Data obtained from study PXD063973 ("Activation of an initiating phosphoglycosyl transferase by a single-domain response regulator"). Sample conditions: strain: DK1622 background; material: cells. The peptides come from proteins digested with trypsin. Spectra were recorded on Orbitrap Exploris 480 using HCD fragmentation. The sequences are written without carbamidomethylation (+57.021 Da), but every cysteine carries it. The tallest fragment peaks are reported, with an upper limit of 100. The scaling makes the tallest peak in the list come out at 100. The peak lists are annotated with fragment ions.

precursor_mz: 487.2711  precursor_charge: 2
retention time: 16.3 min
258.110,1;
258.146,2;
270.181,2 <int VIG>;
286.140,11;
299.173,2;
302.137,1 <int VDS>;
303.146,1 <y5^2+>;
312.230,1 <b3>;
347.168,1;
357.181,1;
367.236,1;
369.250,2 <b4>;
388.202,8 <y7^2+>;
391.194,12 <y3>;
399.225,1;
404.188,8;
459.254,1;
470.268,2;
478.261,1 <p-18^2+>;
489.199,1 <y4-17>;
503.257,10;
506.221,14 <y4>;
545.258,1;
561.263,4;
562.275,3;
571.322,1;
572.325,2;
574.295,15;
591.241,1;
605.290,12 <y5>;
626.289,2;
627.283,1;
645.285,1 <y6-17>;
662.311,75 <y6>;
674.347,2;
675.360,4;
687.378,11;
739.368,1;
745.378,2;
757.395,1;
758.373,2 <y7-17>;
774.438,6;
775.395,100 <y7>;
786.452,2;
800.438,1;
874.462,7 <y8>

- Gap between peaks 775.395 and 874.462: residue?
  For a gap of 99.067, the match is valine (V), with residue mass 99.068.

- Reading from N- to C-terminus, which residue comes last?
  Arginine (R)

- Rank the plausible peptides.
  VVIGVDSER - 0.99

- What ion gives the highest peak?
  The peak at m/z 775.395 is y7: the last 7 residues (IGVDSER), charge 1+.